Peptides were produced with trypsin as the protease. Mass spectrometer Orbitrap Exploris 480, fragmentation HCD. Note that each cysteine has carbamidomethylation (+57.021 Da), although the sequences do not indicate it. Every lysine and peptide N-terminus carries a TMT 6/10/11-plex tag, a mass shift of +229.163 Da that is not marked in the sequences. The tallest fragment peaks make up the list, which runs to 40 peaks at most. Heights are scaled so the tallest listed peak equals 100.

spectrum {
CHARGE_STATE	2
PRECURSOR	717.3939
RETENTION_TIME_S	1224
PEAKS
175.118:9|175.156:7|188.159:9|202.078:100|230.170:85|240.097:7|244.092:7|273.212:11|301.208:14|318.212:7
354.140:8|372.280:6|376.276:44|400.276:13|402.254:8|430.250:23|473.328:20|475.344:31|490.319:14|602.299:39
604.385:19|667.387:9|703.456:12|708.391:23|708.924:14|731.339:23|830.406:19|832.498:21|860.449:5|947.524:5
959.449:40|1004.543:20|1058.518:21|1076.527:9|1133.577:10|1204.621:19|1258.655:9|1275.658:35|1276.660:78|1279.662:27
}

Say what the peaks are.
intact tag (230.170) | y1 (376.276) | b7 (959.449) | b4 (602.299) | y2 (475.344) | b5 (731.339) | prec-H2O^2+ (708.391) | b2 (430.250) | b8 (1058.518) | y5 (832.498) | y7 (1004.543) | b6 (830.406) | y3 (604.385) | b1 (301.208) | y4 (703.456) | a1 (273.212) | y8 (1133.577) | a2 (402.254) | y6 (947.524)

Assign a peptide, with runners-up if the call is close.
AEGDEVEVK
Confidence: 0.90

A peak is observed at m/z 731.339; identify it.
It is b5 at m/z 731.339: the first 5 residues (AEGDE), charge 1+.

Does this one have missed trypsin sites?
Count: 0.

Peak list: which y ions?
y1, y2, y3, y4, y5, y6, y7 and y8.

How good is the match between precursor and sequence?
That is an error of -5.8 ppm, since the calculated m/z is 717.3980.